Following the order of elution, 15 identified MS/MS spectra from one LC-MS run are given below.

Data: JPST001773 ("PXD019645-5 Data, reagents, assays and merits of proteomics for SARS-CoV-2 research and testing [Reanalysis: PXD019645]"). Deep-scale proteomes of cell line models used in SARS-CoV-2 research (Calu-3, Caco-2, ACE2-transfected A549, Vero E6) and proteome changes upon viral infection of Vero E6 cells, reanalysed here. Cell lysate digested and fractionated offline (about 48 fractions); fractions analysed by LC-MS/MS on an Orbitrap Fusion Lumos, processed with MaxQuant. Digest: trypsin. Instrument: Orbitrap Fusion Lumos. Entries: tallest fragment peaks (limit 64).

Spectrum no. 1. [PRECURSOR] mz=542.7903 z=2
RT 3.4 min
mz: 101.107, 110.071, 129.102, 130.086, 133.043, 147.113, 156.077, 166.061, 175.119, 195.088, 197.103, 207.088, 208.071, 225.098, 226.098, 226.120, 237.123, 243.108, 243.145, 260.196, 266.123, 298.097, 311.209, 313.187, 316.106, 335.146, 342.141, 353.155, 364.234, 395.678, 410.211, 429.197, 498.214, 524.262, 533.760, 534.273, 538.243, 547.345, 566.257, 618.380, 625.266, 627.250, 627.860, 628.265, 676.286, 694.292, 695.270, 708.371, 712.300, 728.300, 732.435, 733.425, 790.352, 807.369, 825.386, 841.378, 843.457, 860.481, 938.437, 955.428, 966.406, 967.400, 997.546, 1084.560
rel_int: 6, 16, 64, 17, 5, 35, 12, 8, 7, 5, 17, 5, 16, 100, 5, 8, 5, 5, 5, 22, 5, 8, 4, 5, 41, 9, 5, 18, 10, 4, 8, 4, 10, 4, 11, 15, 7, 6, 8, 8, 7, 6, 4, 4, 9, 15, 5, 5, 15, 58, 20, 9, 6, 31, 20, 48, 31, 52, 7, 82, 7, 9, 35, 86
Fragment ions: 225.10 b(2), 129.10 y(1)-18, 860.48 y(8), 997.55 y(9), 147.11 y(1), 843.46 y(8)-17, 807.37 b(8)-18, 260.20 y(2), 825.39 b(8), 353.16 b(3), 197.10 a(2), 130.09 y(1)-17, 110.07 immonium H, 694.29 b(7)-18, 712.30 b(7), 534.27 precursor-17^2+, 335.15 b(3)-18, 618.38 y(6), 538.24 b(5), 625.27 b(6), 547.35 y(5), 101.11 immonium K, 243.11 int. QN, 266.12 int. HQ, 207.09 b(2)-18, 695.27 b(7)-17
Top hit: SHQNASSIIK
Estimated probability: 99%
Theoretical neutral mass: 1083.5673 Da
Cleavages seen: 9 of 9
Likely co-fragmented peptide: KNITEYC[+57.0215]R, charge 2, m/z 542.27; its peaks: 175.12 y(1), 243.15 b(2), 498.21 y(3), 627.25 y(4), 728.30 y(5), 955.43 y(7)

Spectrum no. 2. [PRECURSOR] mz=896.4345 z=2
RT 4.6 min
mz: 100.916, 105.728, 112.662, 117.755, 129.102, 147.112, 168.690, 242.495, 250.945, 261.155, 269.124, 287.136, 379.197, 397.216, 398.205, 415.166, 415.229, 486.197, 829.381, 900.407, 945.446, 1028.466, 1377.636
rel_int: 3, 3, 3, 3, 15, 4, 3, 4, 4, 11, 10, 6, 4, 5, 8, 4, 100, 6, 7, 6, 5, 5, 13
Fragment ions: 415.23 y(4), 129.10 y(1)-18, 1377.64 b(17), 261.16 y(2), 269.12 int. PGN, 398.21 y(4)-17, 829.38 y(10), 900.41 y(11), 397.22 y(4)-18, 1028.47 y(13), 379.20 b(3), 147.11 y(1)
Top hit: KSYLSGGAGAAGGGGADPGNK
Estimated probability: 90%
Theoretical neutral mass: 1790.8547 Da
Cleavages seen: 7 of 20

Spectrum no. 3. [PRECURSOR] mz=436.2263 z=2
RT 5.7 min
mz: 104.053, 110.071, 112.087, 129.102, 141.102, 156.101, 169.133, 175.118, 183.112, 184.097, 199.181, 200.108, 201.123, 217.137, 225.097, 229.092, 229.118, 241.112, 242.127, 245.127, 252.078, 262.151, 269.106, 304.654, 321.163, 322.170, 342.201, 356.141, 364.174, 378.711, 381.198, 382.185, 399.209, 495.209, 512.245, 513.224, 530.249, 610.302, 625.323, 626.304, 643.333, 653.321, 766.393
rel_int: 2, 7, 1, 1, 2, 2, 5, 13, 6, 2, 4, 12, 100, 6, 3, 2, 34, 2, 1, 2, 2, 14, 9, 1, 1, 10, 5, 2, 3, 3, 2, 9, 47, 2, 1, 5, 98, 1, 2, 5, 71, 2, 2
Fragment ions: 201.12 a(2), 530.25 y(4), 643.33 y(5), 399.21 y(3), 229.12 b(2), 262.15 y(2), 175.12 y(1), 322.17 y(5)^2+, 269.11 int. MH, 382.19 y(3)-17, 110.07 immonium H, 626.30 y(5)-17, 342.20 b(3), 513.22 y(4)-17, 378.71 y(6)^2+, 225.10 int. HS, 381.20 y(3)-18, 245.13 y(2)-17, 241.11 int. MH-28, 625.32 y(5)-18, 356.14 int. MHS, 104.05 immonium M, 112.09 immonium R-17, 610.30 b(5)
Top hit: DLLMHSR
Estimated probability: 99%
Theoretical neutral mass: 870.4382 Da
Cleavages seen: 6 of 6

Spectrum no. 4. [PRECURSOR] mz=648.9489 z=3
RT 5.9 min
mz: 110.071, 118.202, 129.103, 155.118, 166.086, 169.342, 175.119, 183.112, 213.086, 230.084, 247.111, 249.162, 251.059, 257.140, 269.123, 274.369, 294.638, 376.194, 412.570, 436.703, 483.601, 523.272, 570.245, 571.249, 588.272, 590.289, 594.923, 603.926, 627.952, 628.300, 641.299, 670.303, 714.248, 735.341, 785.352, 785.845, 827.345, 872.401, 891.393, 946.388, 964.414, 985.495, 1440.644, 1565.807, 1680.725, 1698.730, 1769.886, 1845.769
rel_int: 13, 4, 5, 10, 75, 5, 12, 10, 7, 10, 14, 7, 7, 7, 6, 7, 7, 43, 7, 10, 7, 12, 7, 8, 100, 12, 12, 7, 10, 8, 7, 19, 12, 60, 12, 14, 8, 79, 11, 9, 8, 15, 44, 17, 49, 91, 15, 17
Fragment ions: 588.27 y(5), 1698.73 y(14), 872.40 y(7), 735.34 y(6), 1680.73 y(14)-18, 1440.64 y(12), 376.19 y(3), 670.30 y(11)^2+, 1845.77 y(15), 985.50 y(8), 247.11 b(2), 110.07 immonium H, 175.12 y(1), 785.35 y(13)^2+, 183.11 b(2)-64, 436.70 y(7)^2+, 571.25 y(5)-17, 213.09 int. PD, 294.64 y(5)^2+
Top hit: VM[+15.9949]EETGC[+57.0215]HIHFPDSNR
Estimated probability: 99%
Theoretical neutral mass: 1943.8254 Da
Cleavages seen: 11 of 15

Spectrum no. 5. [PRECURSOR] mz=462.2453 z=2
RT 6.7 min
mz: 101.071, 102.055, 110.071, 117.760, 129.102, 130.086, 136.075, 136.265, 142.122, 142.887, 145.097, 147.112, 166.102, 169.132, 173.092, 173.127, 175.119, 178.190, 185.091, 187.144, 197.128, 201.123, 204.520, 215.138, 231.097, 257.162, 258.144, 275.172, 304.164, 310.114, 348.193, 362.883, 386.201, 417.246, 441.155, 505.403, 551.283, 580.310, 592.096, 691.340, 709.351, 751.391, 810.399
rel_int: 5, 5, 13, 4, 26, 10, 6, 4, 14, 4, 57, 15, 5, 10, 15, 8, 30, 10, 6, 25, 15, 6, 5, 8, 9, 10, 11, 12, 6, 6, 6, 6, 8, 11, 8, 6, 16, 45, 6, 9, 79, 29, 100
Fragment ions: 810.40 y(6), 709.35 y(5), 580.31 y(4), 175.12 y(1), 187.14 a(2), 197.13 b(2)-18, 417.25 y(3), 691.34 y(5)-18, 231.10 int. TE, 215.14 b(2), 304.16 y(2), 136.08 immonium Y, 102.06 immonium E
Top hit: ITEYLER
Estimated probability: 99%
Theoretical neutral mass: 922.4760 Da
Cleavages seen: 6 of 6

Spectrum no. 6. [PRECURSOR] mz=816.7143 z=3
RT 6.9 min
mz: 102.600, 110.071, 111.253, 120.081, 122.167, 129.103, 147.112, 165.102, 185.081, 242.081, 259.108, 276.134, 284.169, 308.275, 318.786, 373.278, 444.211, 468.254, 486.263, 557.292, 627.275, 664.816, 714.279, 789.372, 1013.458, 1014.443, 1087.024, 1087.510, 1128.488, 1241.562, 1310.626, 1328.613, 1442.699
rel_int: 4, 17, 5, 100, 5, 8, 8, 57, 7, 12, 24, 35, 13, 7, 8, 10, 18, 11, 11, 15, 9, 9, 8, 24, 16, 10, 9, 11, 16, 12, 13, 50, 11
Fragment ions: 120.08 immonium F, 1328.61 y(12), 276.13 b(2), 259.11 b(2)-17, 789.37 y(7), 110.07 immonium H, 1013.46 y(9), 1128.49 y(10), 284.17 y(2), 1241.56 y(11), 468.25 y(4)-18, 486.26 y(4), 1087.02 y(20)^2+, 664.82 y(12)^2+, 129.10 y(1)-18, 147.11 y(1)
Top hit: FQSENNSSLISLDSHSSETTHK
Estimated probability: 90%
Theoretical neutral mass: 2447.1201 Da
Cleavages seen: 9 of 21

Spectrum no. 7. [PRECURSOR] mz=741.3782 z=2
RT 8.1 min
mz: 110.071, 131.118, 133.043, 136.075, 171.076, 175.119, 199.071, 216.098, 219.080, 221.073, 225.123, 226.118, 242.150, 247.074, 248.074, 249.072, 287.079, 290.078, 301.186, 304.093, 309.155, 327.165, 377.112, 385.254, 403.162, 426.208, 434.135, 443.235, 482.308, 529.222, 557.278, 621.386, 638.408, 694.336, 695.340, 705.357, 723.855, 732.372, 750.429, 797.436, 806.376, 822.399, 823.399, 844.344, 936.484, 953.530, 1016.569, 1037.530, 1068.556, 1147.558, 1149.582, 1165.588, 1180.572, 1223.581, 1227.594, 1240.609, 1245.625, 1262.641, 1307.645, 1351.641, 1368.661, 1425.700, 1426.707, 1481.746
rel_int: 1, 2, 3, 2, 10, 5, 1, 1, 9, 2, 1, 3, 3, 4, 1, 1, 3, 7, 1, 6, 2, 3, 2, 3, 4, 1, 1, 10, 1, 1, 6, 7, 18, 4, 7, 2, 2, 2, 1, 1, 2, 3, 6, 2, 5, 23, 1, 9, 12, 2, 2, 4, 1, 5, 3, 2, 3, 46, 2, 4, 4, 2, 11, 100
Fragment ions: 1481.75 precursor, 953.53 y(7), 638.41 y(5), 1068.56 y(8), 621.39 y(5)-17, 175.12 y(1), 1223.58 y(10)-17, 1165.59 y(9)-18, 1368.66 y(11), 1351.64 y(11)-17, 385.25 y(3), 242.15 b(2), 1307.65 b(11), 732.37 precursor-18^2+, 1240.61 y(10), 844.34 b(7), 225.12 b(2)-17, 529.22 b(5), 750.43 y(6)-17
Top hit: IQGDDWEPRPLR
Estimated probability: 99%
Theoretical neutral mass: 1480.7423 Da
Cleavages seen: 7 of 11

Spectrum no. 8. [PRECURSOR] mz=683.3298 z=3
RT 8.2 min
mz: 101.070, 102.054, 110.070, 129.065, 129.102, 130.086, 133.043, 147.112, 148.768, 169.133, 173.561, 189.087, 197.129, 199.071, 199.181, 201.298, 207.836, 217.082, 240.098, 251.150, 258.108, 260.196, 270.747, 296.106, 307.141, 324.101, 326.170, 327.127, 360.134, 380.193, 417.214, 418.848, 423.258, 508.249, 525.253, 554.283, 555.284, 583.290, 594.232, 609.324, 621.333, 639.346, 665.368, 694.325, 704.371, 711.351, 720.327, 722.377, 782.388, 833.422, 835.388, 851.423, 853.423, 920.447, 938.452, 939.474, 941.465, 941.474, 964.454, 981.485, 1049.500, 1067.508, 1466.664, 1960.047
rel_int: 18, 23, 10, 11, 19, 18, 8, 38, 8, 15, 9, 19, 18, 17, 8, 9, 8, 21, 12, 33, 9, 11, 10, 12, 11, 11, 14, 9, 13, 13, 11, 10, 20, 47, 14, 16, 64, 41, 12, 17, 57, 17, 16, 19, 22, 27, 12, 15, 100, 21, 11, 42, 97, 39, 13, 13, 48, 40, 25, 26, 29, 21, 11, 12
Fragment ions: 782.39 y(6), 853.42 y(7), 621.33 b(5), 508.25 b(4), 851.42 b(7), 583.29 y(4), 920.45 b(8)-18, 147.11 y(1), 251.15 b(2), 1049.50 b(9)-18, 711.35 y(5), 981.49 y(8), 964.45 y(8)-17, 102.05 immonium E, 704.37 b(6)-18, 1067.51 b(9), 833.42 b(7)-18, 217.08 int. ES, 423.26 y(3), 129.10 y(1)-18, 694.33 y(5)-17, 189.09 int. ES-28, 101.07 immonium Q, 130.09 y(1)-17, 199.07 int. ES-18, 722.38 b(6), 525.25 b(9)-18^2+, 360.13 int. AQC[+57.0215], 938.45 b(8), 380.19 b(3), 296.11 int. C[+57.0215]Y-28, 240.10 int. EQ-18, 417.21 b(7)-18^2+, 324.10 int. C[+57.0215]Y, 260.20 y(2), 110.07 immonium H, 258.11 int. EQ, 133.04 immonium C(cam)
Top hit: LHEQLTESEQAAQC[+57.0215]YIK
Estimated probability: 99%
Theoretical neutral mass: 2046.9681 Da
Cleavages seen: 15 of 16

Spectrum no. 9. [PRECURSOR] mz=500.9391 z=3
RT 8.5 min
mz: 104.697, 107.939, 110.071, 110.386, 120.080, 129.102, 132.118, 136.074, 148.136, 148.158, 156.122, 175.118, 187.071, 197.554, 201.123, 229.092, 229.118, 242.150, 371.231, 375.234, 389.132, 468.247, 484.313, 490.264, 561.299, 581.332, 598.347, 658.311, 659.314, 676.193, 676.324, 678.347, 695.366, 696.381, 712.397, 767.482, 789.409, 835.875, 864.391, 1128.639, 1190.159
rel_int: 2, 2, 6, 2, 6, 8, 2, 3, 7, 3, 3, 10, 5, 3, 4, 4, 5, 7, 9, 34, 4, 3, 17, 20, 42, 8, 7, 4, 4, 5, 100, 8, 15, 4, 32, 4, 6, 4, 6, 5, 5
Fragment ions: 676.32 y(6), 561.30 y(5), 375.23 y(3), 712.40 b(6), 490.26 y(4), 484.31 b(4), 695.37 b(6)-17, 175.12 y(1), 371.23 b(3), 581.33 b(5)-17, 678.35 y(12)-17^2+, 598.35 b(5), 789.41 y(7), 229.12 int. LD, 187.07 int. DA, 229.09 int. NN, 389.13 int. DADS, 658.31 y(6)-18, 201.12 int. SL
Top hit: KELINNLDADSLR
Estimated probability: 99%
Theoretical neutral mass: 1499.7944 Da
Cleavages seen: 9 of 12

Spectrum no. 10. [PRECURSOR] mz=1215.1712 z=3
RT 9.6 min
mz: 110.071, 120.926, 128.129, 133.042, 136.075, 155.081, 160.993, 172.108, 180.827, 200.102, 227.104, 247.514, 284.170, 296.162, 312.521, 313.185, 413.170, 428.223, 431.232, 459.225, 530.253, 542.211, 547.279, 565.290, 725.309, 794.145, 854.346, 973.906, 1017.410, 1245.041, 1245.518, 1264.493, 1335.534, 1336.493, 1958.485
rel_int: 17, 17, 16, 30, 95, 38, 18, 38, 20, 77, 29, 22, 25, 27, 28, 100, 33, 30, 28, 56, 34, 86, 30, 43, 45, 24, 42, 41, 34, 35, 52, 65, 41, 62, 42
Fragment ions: 313.19 b(3), 136.08 immonium Y, 200.10 b(2), 1264.49 y(10), 459.23 b(4)-17, 725.31 y(6), 565.29 y(5), 854.35 y(7), 973.91 y(17)^2+, 1335.53 y(11), 172.11 a(2), 1017.41 y(8), 530.25 b(5)-17, 133.04 immonium C(cam), 547.28 b(5), 428.22 y(4), 296.16 b(3)-17, 284.17 y(2), 110.07 immonium H
Top hit: QALYAC[+57.0215]STC[+57.0215]TPEGEEPAGIC[+57.0215]LAC[+57.0215]SYEC[+57.0215]HGSHK
Estimated probability: 90%
Theoretical neutral mass: 3642.4942 Da
Cleavages seen: 12 of 31

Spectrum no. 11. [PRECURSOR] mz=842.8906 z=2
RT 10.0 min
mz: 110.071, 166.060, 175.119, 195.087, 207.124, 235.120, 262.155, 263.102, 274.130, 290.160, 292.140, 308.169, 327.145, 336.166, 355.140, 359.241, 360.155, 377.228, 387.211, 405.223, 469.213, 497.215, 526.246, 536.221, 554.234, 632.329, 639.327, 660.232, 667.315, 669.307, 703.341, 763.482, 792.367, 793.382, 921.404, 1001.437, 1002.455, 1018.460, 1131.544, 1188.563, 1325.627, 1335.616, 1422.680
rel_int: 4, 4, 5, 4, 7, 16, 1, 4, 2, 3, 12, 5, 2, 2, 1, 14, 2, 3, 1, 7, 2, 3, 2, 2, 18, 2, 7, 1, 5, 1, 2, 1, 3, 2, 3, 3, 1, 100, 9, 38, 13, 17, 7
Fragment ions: 1018.46 y(9), 1188.56 y(11), 554.23 b(5), 235.12 int. PH, 359.24 y(3), 1325.63 y(12), 292.14 int. PHG, 1131.54 y(10), 639.33 a(6), 1422.68 y(13), 405.22 int. PHGI, 207.12 int. PH-28, 175.12 y(1), 667.32 b(6), 308.17 int. HGI, 195.09 int. HG, 110.07 immonium H, 263.10 b(2), 497.22 b(4), 792.37 y(7), 921.40 y(8), 1001.44 y(9)-17, 360.16 b(3), 632.33 y(6), 536.22 b(5)-18, 660.23 int. PEC[+57.0215]GTD
Top hit: DFPHGIPEC[+57.0215]GTDALR
Estimated probability: 99%
Theoretical neutral mass: 1683.7675 Da
Cleavages seen: 10 of 14

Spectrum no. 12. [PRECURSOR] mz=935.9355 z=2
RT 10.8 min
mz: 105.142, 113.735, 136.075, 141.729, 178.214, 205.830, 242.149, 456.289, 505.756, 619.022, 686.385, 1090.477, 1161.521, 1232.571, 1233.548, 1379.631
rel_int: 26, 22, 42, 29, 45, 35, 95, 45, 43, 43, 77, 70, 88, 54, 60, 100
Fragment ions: 1379.63 y(12), 242.15 b(2), 1161.52 y(10), 686.39 y(6), 1090.48 y(9), 1232.57 y(11), 456.29 y(4), 136.08 immonium Y
Top hit: LQSYFAAC[+57.0215]EDETPAIR
Estimated probability: 90%
Theoretical neutral mass: 1869.8567 Da
Cleavages seen: 7 of 15

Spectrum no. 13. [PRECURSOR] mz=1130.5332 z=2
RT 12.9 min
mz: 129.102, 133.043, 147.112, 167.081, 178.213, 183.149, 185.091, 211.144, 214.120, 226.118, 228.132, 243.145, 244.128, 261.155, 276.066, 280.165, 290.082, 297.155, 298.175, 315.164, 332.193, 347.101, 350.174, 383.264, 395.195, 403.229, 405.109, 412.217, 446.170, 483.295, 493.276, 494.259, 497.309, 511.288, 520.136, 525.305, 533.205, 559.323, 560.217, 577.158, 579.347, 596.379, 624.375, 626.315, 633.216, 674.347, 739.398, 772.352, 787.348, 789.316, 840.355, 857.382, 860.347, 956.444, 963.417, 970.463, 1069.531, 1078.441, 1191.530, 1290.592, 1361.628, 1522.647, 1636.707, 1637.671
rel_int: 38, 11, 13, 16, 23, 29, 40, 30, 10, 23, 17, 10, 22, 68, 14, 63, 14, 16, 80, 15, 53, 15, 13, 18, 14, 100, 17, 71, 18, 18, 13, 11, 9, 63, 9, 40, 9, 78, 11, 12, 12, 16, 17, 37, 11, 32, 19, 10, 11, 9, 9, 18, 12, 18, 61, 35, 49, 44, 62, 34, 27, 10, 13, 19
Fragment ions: 403.23 y(4), 298.18 b(3), 559.32 y(6), 412.22 int. PSLN, 261.16 y(2), 280.17 b(3)-18, 511.29 int. PSLNV, 1191.53 y(11), 963.42 y(9), 332.19 y(3), 1069.53 b(10), 1078.44 y(10), 525.31 b(5), 185.09 int. PS, 129.10 y(1)-18, 626.32 int. PSLNVD, 970.46 b(9), 1290.59 y(12), 674.35 y(7), 211.14 b(2), 183.15 a(2), 1361.63 y(13), 244.13 y(2)-17, 739.40 b(7), 446.17 int. VDC[+57.0215]A, 405.11 int. DC[+57.0215]E, 228.13 int. LN, 624.38 b(6), 167.08 int. PS-18, 596.38 a(6), 347.10 int. DC[+57.0215]A, 315.16 y(3)-17, 290.08 int. C[+57.0215]E, 276.07 int. DC[+57.0215], 1636.71 y(15), 147.11 y(1), 133.04 immonium C(cam), 243.15 y(2)-18, 214.12 int. NV, 520.14 int. DC[+57.0215]ED, 497.31 a(5)
Top hit: IPSLNVDC[+57.0215]AVLDC[+57.0215]EDGVAANK
Estimated probability: 98%
Theoretical neutral mass: 2259.0511 Da
Cleavages seen: 16 of 20

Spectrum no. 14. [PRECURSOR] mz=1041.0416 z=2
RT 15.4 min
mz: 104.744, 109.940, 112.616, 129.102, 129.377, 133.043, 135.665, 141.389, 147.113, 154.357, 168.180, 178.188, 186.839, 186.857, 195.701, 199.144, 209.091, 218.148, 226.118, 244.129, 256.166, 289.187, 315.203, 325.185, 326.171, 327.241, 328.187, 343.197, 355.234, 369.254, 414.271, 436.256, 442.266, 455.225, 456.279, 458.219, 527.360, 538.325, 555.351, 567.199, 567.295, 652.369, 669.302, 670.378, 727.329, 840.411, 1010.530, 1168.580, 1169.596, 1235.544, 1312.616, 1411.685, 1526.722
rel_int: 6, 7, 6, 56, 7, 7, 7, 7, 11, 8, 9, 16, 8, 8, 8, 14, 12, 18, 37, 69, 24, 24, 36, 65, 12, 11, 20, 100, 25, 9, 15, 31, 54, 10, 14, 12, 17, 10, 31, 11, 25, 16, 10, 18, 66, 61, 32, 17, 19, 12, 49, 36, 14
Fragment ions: 343.20 b(3), 244.13 b(2), 727.33 y(6), 325.19 b(3)-18, 840.41 y(7), 129.10 y(1)-18, 442.27 b(4), 226.12 b(2)-18, 1411.69 y(14), 315.20 a(3), 1010.53 y(9), 436.26 y(4), 555.35 b(5), 567.30 y(5), 289.19 y(3), 328.19 int. VLD, 670.38 b(6), 218.15 y(2), 1168.58 y(11), 652.37 b(6)-18, 414.27 a(4), 199.14 int. VV, 1526.72 y(15), 326.17 b(3)-17, 327.24 int. KVV, 147.11 y(1), 538.33 b(5)-17, 133.04 immonium C(cam)
Top hit: DKVVLDVGSGTGILC[+57.0215]MFAAK
Estimated probability: 99%
Theoretical neutral mass: 2080.0697 Da
Cleavages seen: 14 of 19

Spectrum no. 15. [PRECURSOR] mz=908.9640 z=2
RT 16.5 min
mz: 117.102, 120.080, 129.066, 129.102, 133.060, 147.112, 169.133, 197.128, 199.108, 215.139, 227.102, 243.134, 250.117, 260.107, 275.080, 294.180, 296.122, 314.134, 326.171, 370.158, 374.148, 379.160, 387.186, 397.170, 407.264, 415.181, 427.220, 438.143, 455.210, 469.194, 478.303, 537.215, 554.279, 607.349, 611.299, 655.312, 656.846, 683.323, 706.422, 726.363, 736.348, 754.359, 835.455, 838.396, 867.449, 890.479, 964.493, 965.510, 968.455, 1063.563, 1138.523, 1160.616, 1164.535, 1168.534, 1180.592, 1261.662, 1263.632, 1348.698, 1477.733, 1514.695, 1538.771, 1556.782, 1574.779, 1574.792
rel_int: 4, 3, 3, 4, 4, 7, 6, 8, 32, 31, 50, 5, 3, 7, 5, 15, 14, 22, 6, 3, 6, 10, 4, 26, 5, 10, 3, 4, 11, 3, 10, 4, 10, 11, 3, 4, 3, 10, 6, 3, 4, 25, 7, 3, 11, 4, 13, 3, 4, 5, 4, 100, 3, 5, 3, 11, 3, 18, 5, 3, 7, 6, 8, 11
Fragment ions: 1160.62 y(10), 227.10 int. PE, 199.11 int. TP, 215.14 a(2), 754.36 b(7), 314.13 int. PES, 1348.70 y(12), 294.18 y(2), 296.12 int. PES-18, 964.49 y(8), 1261.66 y(11), 1574.79 y(14), 455.21 int. PVEE, 607.35 y(5), 554.28 int. PVEEV, 415.18 int. PEST, 478.30 y(4), 683.32 int. PVEEVE, 197.13 int. PV, 835.46 y(7), 147.11 y(1), 326.17 int. PVE, 169.13 int. PV-28, 1556.78 y(14)-18, 1477.73 y(13), 407.26 y(3), 243.13 b(2), 1063.56 y(9), 129.10 y(1)-18, 736.35 b(7)-18, 726.36 a(7), 120.08 immonium F, 427.22 int. IPES, 611.30 int. PESTPV
Top hit: EIPESTPVEEVEALFK
Estimated probability: 99%
Theoretical neutral mass: 1815.9142 Da
Cleavages seen: 13 of 15